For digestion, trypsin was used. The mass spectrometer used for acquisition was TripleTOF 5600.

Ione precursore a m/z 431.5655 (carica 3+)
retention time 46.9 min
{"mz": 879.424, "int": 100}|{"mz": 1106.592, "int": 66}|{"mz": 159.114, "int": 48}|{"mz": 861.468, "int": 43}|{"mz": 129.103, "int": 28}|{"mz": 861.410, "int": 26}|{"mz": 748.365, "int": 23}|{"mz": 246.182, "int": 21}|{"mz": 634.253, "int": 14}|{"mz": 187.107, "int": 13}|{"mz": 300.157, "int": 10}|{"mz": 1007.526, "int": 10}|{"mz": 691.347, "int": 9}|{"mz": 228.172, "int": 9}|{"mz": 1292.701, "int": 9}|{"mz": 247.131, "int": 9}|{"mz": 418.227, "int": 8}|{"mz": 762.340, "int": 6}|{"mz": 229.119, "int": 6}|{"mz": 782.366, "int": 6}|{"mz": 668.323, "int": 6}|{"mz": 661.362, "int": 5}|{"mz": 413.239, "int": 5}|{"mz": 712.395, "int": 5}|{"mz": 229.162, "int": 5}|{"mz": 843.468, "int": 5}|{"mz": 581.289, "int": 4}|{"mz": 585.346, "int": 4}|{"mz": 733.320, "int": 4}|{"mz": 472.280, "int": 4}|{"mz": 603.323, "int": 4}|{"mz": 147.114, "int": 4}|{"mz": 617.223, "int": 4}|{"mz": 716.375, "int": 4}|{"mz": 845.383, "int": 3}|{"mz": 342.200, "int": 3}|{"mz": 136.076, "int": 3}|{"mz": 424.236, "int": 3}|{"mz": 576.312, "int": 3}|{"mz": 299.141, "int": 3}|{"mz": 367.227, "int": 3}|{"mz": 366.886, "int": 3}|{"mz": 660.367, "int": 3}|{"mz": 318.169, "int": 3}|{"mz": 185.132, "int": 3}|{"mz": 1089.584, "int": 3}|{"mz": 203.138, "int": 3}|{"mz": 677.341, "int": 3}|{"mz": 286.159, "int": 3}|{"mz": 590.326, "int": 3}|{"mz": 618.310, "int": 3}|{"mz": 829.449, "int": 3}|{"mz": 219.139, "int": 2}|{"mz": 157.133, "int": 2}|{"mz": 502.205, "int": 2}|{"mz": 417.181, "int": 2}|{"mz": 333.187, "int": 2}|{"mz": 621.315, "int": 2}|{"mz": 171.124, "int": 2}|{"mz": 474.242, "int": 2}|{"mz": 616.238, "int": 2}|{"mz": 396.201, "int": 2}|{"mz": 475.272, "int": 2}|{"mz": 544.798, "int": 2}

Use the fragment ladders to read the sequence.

Precursor neutral mass is 1291.675 Da (m/z 431.5655, charge state 3+).

The y ladder begins at 19.018 (water plus a proton) and is read from the C-terminus:
y1 147.114: +128.096 = K
y2 246.182: +99.068 = V
y4 418.227: +172.045 = a gap that may be D + G (this step gives no order)
y5 581.289: +163.062 = Y
y6 668.323: +87.034 = S
y7 782.366: +114.043 = N
y8 879.424: +97.058 = P
y9 1007.526: +128.102 = K
y10 1106.592: +99.066 = V
Interval from the last y ion to the full peptide (MH+): 186.09 = a gap that may be W, or S + V (this step gives no order)

b ions read from the N-terminal end; the starting point is a proton (1.007):
b2 187.107: +186.100 = a gap that may be S + V (this step gives no order)
b(n) 712.395: +525.288 = residues not identified by this step

Reading, N- to C-terminus: [186.100]VKPNSY[172.045]VK (unresolved stretches are given as masses).

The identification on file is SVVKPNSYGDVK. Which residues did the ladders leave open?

SV weighs 186.100, for the gap of 186.100.
GD weighs 172.048, for the gap of 172.045.
The whole peptide comes to 1291.677 Da, against 1291.675 measured.

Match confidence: 0.99
Identified fragments:
129.103  y1-H2O
136.076  Imm-Y
147.114  y1
159.114  a2
187.107  b2
228.172  y2-H2O
246.182  y2
418.227  y4
544.798  y10-H2O++
581.289  y5
603.323  y11++
668.323  y6
712.395  b7
782.366  y7
861.410  y8-H2O
879.424  y8
1007.526  y9
1106.592  y10